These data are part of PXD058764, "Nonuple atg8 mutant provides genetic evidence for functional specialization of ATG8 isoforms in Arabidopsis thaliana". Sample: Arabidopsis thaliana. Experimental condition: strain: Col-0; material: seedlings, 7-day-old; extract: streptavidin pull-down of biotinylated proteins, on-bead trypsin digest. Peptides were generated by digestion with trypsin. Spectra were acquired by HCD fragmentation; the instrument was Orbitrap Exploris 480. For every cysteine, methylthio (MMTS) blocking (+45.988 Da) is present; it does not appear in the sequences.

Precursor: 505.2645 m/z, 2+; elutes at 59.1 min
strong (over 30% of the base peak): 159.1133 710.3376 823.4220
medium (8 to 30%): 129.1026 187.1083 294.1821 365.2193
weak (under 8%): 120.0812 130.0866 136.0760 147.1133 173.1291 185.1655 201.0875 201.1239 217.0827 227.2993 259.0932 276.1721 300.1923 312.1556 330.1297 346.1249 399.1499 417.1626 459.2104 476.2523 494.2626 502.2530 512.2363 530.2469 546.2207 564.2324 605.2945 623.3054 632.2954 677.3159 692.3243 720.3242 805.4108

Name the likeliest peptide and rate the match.
SVLSEEAFK
Probability correct: 0.99

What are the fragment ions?
a(2) 159.1133; y(7) 823.4220; y(6) 710.3376; b(2) 187.1083; y(2) 294.1821; y(1)-H2O 129.1026; y(3) 365.2193; SEEA internal 417.1626; y(5) 623.3054; y(1) 147.1133; y(4) 494.2626; SEE internal 346.1249; imm. F 120.0812; y(7)-H2O 805.4108; LS internal 201.1239; SE internal 217.0827; y(1)-NH3 130.0866; LS-CO internal 173.1291; LSEE internal 459.2104; EEA internal 330.1297; y(4)-H2O 476.2523; y(5)++ 312.1556; y(2)-H2O 276.1721; EA internal 201.0875; y(6)-H2O 692.3243; EE internal 259.0932; b(3) 300.1923; y(5)-H2O 605.2945